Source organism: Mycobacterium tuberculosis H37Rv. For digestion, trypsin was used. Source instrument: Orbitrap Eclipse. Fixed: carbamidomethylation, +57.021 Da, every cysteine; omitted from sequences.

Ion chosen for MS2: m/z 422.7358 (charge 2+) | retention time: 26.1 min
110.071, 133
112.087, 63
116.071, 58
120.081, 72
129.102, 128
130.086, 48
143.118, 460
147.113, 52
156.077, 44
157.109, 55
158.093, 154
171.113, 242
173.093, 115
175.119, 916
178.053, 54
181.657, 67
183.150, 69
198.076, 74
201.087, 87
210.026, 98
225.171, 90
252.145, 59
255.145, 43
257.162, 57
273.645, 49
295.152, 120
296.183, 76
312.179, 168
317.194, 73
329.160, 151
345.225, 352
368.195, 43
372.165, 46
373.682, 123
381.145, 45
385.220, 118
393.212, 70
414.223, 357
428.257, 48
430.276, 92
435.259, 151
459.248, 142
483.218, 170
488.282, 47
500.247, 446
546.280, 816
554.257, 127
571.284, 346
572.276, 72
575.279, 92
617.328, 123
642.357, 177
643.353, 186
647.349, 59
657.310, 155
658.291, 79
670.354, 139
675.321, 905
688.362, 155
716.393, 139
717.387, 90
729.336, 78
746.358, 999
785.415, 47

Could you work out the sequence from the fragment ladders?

At charge 2+, a precursor m/z of 422.7358 gives a neutral mass of 843.457 Da.

y ions read from the C-terminal end; the starting point is water plus a proton (19.018):
y1 175.119: +156.101 = R
y3 345.225: +170.106 = a mass that would fit A + V, or G + L/I
y5 575.279: +230.054 = a mass that would fit D + D
y6 688.362: +113.083 = L/I
Delta (MH+ - last y): 156.10 = R

The b ladder begins at 1.007 (a proton) and is read from the N-terminus:
b ion 385.220: +384.213 = unidentified residues
b ion 500.247: +115.027 = D
b ion 571.284: +71.037 = A
b ion 670.354: +99.070 = V
Going from the last b ion to the whole peptide (MH+ minus water): 156.10 = R

The complement of y 575.279 lies 115.03 from b 385.220: D

The match is RLDDAVR (calculated mass 843.456 Da). The masses do not tell L from I, so that choice is not read from the ladders.

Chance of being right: 0.99
Fragment matches:
m/z 175.119: y1
m/z 345.225: y3
m/z 575.279: y5
m/z 688.362: y6
m/z 385.220: b3
m/z 500.247: b4
m/z 571.284: b5
m/z 670.354: b6
m/z 157.109: y1-H2O
m/z 158.093: y1-NH3
m/z 257.162: y2-NH3
m/z 368.195: b3-NH3
m/z 483.218: b4-NH3
m/z 554.257: b5-NH3
m/z 642.357: a6
m/z 414.223: p-NH3++
m/z 112.087: Imm-R-NH3
Further peaks fit a co-eluting peptide: VAESFHR [z=2] - b2 171.113, y2 312.179, y3 459.248, y4 546.280, y5 675.321, y6 746.358